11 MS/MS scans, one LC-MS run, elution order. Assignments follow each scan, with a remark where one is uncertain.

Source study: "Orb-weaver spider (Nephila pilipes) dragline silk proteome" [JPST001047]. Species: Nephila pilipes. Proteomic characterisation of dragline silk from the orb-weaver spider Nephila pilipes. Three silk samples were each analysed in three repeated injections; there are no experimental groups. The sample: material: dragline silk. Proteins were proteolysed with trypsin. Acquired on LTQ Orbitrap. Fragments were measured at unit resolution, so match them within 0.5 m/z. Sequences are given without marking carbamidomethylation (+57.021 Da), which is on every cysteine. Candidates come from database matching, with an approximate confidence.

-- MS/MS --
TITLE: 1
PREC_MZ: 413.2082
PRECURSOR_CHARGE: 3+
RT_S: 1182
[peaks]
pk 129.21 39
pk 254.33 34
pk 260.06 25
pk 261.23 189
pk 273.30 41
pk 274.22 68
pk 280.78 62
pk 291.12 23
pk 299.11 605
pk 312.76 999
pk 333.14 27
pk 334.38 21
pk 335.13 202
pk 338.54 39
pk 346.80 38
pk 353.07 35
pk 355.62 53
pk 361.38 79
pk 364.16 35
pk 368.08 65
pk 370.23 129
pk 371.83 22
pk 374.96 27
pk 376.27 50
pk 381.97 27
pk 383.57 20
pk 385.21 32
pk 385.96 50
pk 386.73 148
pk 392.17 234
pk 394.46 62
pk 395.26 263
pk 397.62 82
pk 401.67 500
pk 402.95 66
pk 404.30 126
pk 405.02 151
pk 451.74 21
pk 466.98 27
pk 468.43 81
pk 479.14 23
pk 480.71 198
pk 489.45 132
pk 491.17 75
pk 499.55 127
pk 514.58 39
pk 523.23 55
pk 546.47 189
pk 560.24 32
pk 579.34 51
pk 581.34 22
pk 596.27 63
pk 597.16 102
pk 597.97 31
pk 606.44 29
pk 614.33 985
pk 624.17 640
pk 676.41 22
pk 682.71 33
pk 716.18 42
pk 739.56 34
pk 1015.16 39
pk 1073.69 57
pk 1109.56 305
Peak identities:
mz,ion
261.23,y3 +GGK
376.27,y4 +D
523.23,y5 +M[+15.9949]
624.17,y6 +T
312.76,y6++
370.23,y7++ +N[+0.9840]
1109.56,y10 +ELK
499.55,b4
614.33,b5 +N[+0.9840]
489.45,b8++ +TM[+15.9949]D
129.21,y1-H2O
299.11,b5-H2O++ or b5-NH3++
480.71,b8-NH3++ or b8-H2O++
546.47,b10++ or y10-H2O++
Top candidate: KELKN[+0.9840]TM[+15.9949]DGGK (0.98)
Mods: deamidation on N5 and oxidation on M7; Protein: Uncharacterized protein (NPIL_72661, A0A8X6MMH5); Taxon: Nephila pilipes; Order taken from the database: E2-K4, G9-K11

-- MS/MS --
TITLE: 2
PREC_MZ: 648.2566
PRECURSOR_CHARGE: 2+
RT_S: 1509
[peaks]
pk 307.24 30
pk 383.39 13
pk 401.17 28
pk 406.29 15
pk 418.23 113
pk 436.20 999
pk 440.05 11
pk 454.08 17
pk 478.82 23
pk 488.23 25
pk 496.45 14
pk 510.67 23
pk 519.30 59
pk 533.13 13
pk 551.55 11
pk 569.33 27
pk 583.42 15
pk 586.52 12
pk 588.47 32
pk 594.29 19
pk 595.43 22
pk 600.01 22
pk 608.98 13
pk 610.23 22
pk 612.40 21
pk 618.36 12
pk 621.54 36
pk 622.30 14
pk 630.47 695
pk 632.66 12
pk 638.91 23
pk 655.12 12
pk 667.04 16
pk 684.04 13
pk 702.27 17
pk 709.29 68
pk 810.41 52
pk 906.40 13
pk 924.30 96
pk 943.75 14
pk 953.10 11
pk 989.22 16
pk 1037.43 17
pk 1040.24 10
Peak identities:
mz,ion
307.24,y2 +CK
709.29,y6
810.41,y7 +T
924.30,y8 +N
519.30,y9++ +L
569.33,b5-H2O
Top candidate: EELNTDDGN[+0.9840]CK (0.85)
Mods: deamidation on N9; Protein: Single domain-containing protein (NPIL_338801, A0A8X6MU17); Taxon: Nephila pilipes; Order taken from the database: D6-N9, C10-K11

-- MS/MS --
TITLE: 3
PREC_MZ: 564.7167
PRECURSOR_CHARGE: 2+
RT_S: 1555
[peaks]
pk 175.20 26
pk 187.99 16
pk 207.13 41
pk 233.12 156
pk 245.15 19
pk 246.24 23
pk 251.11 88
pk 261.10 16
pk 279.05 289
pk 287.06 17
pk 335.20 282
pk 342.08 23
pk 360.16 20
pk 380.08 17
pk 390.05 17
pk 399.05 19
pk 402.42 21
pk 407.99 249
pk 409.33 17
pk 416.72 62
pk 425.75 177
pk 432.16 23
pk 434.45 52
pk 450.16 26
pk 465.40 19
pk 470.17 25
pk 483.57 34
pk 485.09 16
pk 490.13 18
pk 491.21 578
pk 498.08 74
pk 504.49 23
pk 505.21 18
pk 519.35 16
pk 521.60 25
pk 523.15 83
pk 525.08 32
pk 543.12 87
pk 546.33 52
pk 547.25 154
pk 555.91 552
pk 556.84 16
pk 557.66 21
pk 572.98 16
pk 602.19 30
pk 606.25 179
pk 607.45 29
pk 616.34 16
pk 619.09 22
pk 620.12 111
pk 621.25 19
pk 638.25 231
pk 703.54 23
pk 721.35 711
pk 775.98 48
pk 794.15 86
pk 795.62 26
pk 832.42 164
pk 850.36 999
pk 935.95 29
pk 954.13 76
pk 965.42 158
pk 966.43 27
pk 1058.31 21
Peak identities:
mz,ion
175.20,y1 +R
335.20,y2 +C
434.45,y3 +V
491.21,y4 +G
246.24,y4++
606.25,y5 +D
721.35,y6 +N[+0.9840]
850.36,y7 +E
425.75,y7++
965.42,y8 +D
279.05,b2 +YD
407.99,b3 +E
523.15,b4 +N[+0.9840]
638.25,b5 +D
794.15,b7 +GV
954.13,b8 +C
832.42,y7-H2O
620.12,b5-H2O
251.11,a2
555.91,prec-H2O++
966.43,y8 iso1
Top candidate: YDEN[+0.9840]DGVCR (0.99)
Mods: deamidation on N4; Protein: Spider silk-constituting element SpiCE-NMa2A4 (SpiCE-NMa2A4, A0A8X6UKR5); Taxon: Nephila pilipes; Order taken from the database: none

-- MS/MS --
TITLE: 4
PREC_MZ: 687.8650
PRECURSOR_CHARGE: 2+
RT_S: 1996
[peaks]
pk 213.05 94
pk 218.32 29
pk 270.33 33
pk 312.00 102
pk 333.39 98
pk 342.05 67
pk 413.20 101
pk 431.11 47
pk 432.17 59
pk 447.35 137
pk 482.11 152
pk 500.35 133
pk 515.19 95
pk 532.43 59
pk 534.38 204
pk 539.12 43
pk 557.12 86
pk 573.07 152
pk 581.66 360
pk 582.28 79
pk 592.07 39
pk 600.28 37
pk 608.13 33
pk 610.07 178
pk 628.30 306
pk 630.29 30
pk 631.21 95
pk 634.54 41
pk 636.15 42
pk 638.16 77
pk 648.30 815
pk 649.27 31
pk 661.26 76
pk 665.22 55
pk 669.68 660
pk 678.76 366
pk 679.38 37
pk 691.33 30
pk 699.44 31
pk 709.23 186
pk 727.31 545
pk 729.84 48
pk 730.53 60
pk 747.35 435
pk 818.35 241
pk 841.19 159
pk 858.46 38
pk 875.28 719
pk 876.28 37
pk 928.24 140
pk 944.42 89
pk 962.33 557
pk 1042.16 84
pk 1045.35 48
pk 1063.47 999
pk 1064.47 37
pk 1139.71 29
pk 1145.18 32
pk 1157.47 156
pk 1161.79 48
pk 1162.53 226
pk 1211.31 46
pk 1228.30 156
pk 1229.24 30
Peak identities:
mz,ion
218.32,y2 +AK
333.39,y3 +N[+0.9840]
447.35,y4 +N
534.38,y5 +S
648.30,y6 +N
747.35,y7 +V
818.35,y8 +A
875.28,y9 +G
962.33,y10 +S
1063.47,y11 +T
532.43,y11++
1162.53,y12 +V
581.66,y12++
213.05,b2 +VL
312.00,b3 +V
413.20,b4 +T
500.35,b5 +S
557.12,b6 +G
628.30,b7 +A
727.31,b8 +V
841.19,b9 +N
928.24,b10 +S
1157.47,b12 +NN[+0.9840]
630.29,y6-H2O
631.21,y6-NH3
858.46,y9-NH3
944.42,y10-H2O
1045.35,y11-H2O
539.12,b6-H2O
709.23,b8-H2O
600.28,a7
699.44,a8
482.11,b5-H2O or y10++
678.76,prec-H2O++
649.27,y6 iso1
876.28,y9 iso1
1064.47,y11 iso1
Top candidate: VLVTSGAVNSNN[+0.9840]AK (0.95)
Mods: deamidation on N12; Protein: Aciniform spidroin 1A variant 1 (AcSp1A1, A0A8X6QUC5); Taxon: Nephila pilipes; Order taken from the database: V1-L2, A13-K14

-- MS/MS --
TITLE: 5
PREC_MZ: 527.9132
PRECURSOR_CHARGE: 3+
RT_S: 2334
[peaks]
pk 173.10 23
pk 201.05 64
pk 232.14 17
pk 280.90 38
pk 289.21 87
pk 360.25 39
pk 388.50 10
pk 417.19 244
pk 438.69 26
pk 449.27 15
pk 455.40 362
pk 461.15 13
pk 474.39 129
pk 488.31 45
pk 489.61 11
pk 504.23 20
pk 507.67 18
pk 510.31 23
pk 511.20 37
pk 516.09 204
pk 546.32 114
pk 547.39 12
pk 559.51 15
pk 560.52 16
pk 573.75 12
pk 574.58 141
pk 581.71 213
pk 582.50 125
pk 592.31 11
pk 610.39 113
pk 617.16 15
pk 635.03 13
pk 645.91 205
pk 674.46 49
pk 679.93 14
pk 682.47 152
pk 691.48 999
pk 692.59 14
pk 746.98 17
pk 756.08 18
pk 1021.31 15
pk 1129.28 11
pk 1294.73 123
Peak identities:
mz,ion
280.90,y5++
438.69,y8++ +NSD
474.39,y9++ +A
574.58,y11++ +SI
1294.73,y12 +F
691.48,y13++ +S
201.05,b2 +AE
682.47,y13-H2O++
455.40,y13-H2O+++
417.19,b4-H2O
173.10,a2
Top candidate: AESFSIANSDGN[+0.9840]GRR (0.80); or AESFSIAN[+0.9840]SDGNGRR (0.05)
Positional isomers that this scan does not fully resolve.
Protein: Uncharacterized protein (NPIL_72661, A0A8X6MMH5); Taxon: Nephila pilipes

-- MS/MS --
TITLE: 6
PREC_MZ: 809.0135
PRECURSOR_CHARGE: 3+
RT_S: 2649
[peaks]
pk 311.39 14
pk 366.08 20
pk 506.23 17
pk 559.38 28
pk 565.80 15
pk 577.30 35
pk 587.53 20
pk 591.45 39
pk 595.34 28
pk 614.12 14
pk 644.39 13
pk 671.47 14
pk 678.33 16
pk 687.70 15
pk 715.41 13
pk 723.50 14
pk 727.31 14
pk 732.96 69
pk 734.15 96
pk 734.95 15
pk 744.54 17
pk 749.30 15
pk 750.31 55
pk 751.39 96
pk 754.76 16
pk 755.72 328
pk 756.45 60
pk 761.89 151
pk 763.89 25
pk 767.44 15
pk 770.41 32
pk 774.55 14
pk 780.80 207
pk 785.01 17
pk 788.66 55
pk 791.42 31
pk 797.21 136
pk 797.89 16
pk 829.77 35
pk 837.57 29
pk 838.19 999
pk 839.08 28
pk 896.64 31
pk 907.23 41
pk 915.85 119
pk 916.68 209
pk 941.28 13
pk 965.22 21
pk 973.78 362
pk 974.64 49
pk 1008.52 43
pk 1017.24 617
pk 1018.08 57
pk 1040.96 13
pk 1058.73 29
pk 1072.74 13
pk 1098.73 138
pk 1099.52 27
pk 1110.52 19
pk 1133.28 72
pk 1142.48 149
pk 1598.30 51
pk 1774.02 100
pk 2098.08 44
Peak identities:
mz,ion
780.80,y14++
838.19,y15++ +N[+0.9840]
1774.02,y16 +V
915.85,y17++ +G
973.78,y18++ +D
1017.24,y19++ +S
1098.73,y20++ +Y
732.96,y20+++
1142.48,y21++ +S
761.89,y21+++
595.34,b6
751.39,b8 +GV
1058.73,b21++
755.72,y21-H2O+++
577.30,b6-H2O
591.45,b12-H2O++
Top candidate: AASYSDGVN[+0.9840]GEM[+15.9949]YAGAGRPDEYK (0.30); or AASYSDGVN[+0.9840]GEMYAGAGRP[+15.9949]DEYK (0.10)
Positional isomers that this scan does not fully resolve.

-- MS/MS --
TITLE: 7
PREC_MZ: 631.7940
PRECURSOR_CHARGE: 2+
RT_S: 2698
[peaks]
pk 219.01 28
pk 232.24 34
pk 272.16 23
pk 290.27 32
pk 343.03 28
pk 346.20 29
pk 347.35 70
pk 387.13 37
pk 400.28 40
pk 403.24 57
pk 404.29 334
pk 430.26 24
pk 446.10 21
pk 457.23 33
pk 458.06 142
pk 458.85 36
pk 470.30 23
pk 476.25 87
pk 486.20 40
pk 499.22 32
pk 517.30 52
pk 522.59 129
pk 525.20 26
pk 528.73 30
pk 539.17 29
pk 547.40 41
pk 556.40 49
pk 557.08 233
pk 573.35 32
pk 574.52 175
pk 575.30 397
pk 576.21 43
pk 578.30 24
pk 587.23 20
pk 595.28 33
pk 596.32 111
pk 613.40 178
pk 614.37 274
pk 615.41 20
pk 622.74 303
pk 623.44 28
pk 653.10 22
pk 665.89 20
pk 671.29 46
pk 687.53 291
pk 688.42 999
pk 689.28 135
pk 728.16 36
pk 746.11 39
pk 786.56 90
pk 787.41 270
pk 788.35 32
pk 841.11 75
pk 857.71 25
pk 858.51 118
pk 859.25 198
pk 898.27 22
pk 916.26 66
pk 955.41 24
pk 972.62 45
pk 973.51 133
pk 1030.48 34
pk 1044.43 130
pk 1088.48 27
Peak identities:
mz,ion
347.35,y3 +GN[+0.9840]R
404.29,y4 +G
517.30,y5 +L
574.52,y6 +G
688.42,y8 +GG
787.41,y9 +V
858.51,y10 +A
1044.43,y12 +AD
476.25,b5
575.30,b6 +V
1088.48,b13
499.22,y5-H2O
556.40,y6-H2O
547.40,a6
614.37,y7-NH3 or b7-H2O
973.51,y11 or b12
622.74,prec-H2O++
576.21,b6 iso1
788.35,y9 iso1
Top candidate: SMADAVGGGLGGN[+0.9840]R (0.95)
Mods: deamidation on N13; Protein: Uncharacterized protein (NPIL_72661, A0A8X6MMH5); Taxon: Nephila pilipes; Order taken from the database: S1-M2, A3-D4, G12-N13

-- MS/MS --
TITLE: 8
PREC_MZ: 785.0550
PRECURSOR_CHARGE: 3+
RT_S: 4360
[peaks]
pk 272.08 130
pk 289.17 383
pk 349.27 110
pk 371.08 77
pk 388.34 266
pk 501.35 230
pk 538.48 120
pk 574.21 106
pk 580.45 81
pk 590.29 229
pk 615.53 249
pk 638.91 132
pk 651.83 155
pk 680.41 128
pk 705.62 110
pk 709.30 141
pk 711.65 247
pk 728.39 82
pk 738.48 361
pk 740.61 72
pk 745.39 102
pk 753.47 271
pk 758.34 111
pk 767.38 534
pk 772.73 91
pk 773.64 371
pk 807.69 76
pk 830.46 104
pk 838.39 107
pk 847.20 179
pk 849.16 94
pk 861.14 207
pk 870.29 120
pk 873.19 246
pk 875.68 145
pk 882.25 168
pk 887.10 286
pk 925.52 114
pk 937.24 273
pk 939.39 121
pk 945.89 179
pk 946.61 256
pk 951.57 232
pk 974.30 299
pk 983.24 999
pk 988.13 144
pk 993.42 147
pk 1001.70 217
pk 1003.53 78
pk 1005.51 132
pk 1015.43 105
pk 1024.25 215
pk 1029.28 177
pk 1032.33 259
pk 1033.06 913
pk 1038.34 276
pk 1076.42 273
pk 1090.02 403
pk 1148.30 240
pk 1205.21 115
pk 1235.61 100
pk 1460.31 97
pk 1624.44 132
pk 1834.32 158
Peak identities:
mz,ion
289.17,y2 +NR
388.34,y3 +V
501.35,y4 +L
615.53,y5 +N
728.39,y6 +L
875.68,y7 +M[+15.9949]
882.25,y17++
946.61,y18++ +Q
1038.34,y20++ +AL
349.27,b3 +NYA
590.29,b5 +LQ
1005.51,b10
1076.42,b11 +A
574.21,b12++ +A
870.29,b17++
983.24,b19++ +NL
1033.06,b20++ +V
1090.02,b21++ +N
272.08,y2-NH3
371.08,y3-NH3
861.14,b17-H2O++
1024.25,b20-H2O++
Top candidate: NYALQSGLSAAASN[+0.9840]EM[+15.9949]LNLVNR (0.60); or NYALQ[+0.9840]SGLSAAASNEM[+15.9949]LNLVNR (0.10); or NYALQSGLSAAASNEM[+15.9949]LNLVNR via the M+1 peak (0.05); or N[+0.9840]YALQSGLSAAASNEM[+15.9949]LNLVNR (0.05)
Protein: Major ampullate spidroin 3B variant 1 (MaSp3B1, A0A8X6QY90); Taxon: Nephila pilipes

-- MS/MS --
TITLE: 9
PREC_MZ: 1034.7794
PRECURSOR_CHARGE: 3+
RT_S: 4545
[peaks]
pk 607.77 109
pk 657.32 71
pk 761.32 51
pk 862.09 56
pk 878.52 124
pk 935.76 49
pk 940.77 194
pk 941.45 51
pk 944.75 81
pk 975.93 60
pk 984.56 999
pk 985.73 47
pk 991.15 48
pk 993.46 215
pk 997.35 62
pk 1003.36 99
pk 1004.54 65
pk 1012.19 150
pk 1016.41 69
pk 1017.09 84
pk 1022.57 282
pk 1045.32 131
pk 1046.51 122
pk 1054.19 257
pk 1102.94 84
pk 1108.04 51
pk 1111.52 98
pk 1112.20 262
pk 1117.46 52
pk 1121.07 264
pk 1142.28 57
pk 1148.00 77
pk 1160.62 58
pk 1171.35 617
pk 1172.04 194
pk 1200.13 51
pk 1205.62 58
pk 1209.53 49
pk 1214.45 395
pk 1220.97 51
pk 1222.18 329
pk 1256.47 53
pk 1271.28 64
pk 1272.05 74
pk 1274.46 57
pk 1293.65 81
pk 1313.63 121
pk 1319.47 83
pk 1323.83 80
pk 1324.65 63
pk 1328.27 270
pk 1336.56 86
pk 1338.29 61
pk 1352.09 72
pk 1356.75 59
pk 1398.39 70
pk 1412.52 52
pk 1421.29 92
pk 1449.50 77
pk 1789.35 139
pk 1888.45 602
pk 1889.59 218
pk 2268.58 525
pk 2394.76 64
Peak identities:
mz,ion
1003.36,y9
1214.45,y11 +PN
607.77,y11++
1313.63,y12 +V
657.32,y12++
940.77,y16++
984.56,y17++ +S
1121.07,y19++ +CL
1171.35,y20++ +T
1220.97,y21++ +V
1256.47,y22++ +A
1336.56,y23++ +C
761.32,b7
862.09,b8 +T
1222.18,b11 +CLS
1319.47,b12 +P
1888.45,b16
944.75,b16++
993.46,b17++ +P
1293.65,b23++
1398.39,b25++ +PI
1112.20,y19-H2O++
935.76,b16-H2O++
1004.54,y9 iso1
1889.59,b16 iso1
Top candidate: TDDVCAVTCLSPCYFVPNPN[+0.9840]GGCPICK (0.90)
Mods: deamidation on N20; Protein: Spider venom protein (NPIL_275751, A0A8X6U5C5); Taxon: Nephila pilipes; Order taken from the database: T1-V4, C9-L10, C13-F15, P19-C23, P24-I25, C26-K27

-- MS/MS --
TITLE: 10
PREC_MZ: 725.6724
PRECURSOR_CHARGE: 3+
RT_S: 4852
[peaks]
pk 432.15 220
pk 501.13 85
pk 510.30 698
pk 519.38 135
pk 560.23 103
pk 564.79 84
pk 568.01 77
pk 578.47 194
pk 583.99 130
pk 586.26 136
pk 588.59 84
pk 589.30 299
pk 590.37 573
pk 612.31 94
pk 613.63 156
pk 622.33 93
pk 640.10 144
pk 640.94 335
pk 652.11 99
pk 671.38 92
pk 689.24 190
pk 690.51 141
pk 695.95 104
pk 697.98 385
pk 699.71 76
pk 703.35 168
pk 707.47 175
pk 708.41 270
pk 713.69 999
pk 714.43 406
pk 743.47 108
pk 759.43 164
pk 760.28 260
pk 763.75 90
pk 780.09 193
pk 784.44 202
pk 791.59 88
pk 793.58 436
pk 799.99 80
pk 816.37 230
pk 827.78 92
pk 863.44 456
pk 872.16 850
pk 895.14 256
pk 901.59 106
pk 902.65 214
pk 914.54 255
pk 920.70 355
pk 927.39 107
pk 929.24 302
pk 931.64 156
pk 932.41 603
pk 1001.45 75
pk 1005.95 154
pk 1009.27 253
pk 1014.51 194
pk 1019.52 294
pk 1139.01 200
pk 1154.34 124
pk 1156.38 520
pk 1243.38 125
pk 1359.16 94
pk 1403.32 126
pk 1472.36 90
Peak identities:
mz,ion
590.37,y6
703.35,y7 +L
760.28,y8 +G
932.41,y10 +N[+0.9840]G
1019.52,y11 +S
510.30,y11++
583.99,y12++ +F
612.31,y13++ +G
640.94,y14++ +G
697.98,y15++ +D
872.16,y19++
929.24,y20++ +N
432.15,b4
780.09,b8
895.14,b9 +D
1009.27,b11 +GG
1156.38,b12 +F
1243.38,b13 +S
622.33,b13++
708.41,b15++ +N[+0.9840]G
1472.36,b16 +G
793.58,b17++ +L
901.59,b19++ +N[+0.9840]T
1001.45,y11-H2O
863.44,y19-H2O++
784.44,b17-H2O++
1005.95,b22-H2O++
501.13,b5-H2O or y11-H2O++
Top candidate: GFLNSGGFDGGFSN[+0.9840]GGLN[+0.9840]TGGLK (0.98)
Mods: deamidation on N14 and deamidation on N18; Protein: Uncharacterized protein (NPIL_72661, A0A8X6MMH5); Taxon: Nephila pilipes; Order taken from the database: G1-L3, S5-F8, N14-G15, N18-T19, G20-K23

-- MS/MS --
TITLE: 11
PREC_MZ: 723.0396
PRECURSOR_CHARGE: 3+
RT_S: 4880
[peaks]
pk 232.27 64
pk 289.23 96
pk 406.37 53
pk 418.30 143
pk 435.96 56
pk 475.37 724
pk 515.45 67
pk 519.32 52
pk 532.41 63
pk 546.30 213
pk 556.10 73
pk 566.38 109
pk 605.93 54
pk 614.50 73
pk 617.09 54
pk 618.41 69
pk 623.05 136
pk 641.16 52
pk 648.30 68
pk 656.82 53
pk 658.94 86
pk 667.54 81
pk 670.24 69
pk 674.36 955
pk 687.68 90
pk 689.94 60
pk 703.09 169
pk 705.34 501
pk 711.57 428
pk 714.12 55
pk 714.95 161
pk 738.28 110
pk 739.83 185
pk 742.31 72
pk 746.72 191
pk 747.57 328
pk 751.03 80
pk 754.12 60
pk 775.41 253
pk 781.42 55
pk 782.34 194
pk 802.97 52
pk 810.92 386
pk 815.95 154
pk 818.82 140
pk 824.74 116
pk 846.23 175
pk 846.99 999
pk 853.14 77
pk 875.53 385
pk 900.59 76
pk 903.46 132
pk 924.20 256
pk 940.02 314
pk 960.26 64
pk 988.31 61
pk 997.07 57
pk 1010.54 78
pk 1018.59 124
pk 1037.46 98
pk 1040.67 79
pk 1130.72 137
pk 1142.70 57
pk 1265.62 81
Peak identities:
mz,ion
1130.72,y11
751.03,y15++
824.74,y16++ +F
738.28,b7
853.14,b8 +N[+0.9840]
924.20,b9 +A
1037.46,b10 +L
519.32,b10++
670.24,y7-H2O
667.54,b13-H2O++ or b6
903.46,y9 or y18++
Top candidate: TFISAFAN[+0.9840]ALINSQGINEGAK (0.45); or TFISAFANALINSQGIN[+0.9840]EGAK (0.10)
Positional isomers that this scan does not fully resolve.